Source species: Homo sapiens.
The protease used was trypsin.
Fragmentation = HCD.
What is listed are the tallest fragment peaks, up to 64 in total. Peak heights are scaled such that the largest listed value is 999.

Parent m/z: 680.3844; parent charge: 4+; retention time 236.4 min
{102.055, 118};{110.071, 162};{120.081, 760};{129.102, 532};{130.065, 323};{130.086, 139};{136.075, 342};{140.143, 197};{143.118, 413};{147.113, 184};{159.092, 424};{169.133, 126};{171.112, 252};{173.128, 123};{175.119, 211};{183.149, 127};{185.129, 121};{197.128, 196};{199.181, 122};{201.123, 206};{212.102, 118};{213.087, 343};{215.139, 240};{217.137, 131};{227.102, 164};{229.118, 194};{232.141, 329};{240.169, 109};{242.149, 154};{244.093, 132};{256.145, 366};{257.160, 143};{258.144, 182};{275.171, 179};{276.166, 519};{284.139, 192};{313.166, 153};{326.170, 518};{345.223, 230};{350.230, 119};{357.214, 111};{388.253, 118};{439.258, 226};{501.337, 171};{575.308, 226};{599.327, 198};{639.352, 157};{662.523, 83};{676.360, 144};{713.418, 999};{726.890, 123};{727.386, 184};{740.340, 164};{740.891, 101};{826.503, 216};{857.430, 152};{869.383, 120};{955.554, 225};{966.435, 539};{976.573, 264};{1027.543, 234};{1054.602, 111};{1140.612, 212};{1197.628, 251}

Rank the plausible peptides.
FGLAHLM(+15.99)ALGLGPWLAVEIPDLIQK - secure

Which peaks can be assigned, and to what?
102.055 immonium E, 110.071 immonium H, 120.081 immonium F, 129.102 y1-H2O+, 130.086 y1-NH3+, 147.113 y1+, 159.092 immonium W, 242.149 int(GLA), 257.160 y2-H2O+, 258.144 y2-NH3+, 275.171 y2+, 326.170 int(IPD), 357.214 y6++, 388.253 y3+, 501.337 y4+, 599.327 b12++, 639.352 b6+, 713.418 y6+, 740.891 b14++, 826.503 y7+, 857.430 b8+, 955.554 y8+, 1027.543 b10+, 1054.602 y9+, 1140.612 b11+, 1197.628 b12+

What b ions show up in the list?
b6, b8, b10, b11, b12 and b14.

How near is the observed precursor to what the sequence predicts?
Calc. m/z 680.3817, error +3.9 ppm.

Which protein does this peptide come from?
Ubiquitin-fold modifier-conjugating enzyme 1 (UFC1, Q9Y3C8), residues 132 to 156.

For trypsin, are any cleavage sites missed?
There are none.